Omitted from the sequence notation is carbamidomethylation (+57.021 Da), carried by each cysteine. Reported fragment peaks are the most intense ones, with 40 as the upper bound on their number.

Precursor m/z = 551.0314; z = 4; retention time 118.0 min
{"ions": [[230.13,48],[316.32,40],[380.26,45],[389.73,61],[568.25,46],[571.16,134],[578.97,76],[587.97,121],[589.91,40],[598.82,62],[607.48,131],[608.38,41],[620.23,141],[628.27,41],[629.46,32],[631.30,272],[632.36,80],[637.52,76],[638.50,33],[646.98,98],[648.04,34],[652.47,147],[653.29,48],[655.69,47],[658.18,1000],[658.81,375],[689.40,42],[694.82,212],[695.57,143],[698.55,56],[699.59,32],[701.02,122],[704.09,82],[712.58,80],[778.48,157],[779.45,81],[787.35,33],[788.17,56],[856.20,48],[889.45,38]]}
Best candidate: TQNFHWNVEGPLFFSLHK (near certain)
Calculated mass: 2200.0854 Da
Precursor error: +5.0 ppm
Protein: Putative DNA protection during starvation or oxydative stress transcription regulator protein (dps, Q6MJZ6)
Location: 46-63
Observed mass: 2200.096 Da
Marked peaks: b(2) 230.13 | y(3)-NH3 380.26 | y(6)++ 389.73 | y(14)+++ 571.16 | y(10)++ 587.97 | b(10)++ 607.48 | y(15)+++ 620.23 | b(5) 628.27 | y(5) 631.30 | y(5) iso1 632.36 | y(11)++ 637.52 | b(11)-H2O++ 646.98 | y(16)+++ 658.18 | y(12)++ or y(17)-H2O+++ 694.82 | y(17)+++ 701.02 | b(12)++ 712.58 | y(6) 778.48 | y(6) iso1 779.45 | y(13)++ 787.35 | y(14)++ 856.20

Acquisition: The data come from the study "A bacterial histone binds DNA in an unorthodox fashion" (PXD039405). Recorded for this sample: organism: Bdellovibrio bacteriovorus; material: cells; extract: sucrose gradient top fraction (soluble cytosolic proteins); method: LTQ Orbitrap Velos, CID, 120 min stepped gradient. The protein sample was treated with trypsin for digestion. Frag. method: CID. Low-resolution MS/MS; allow 0.5 m/z on fragment masses.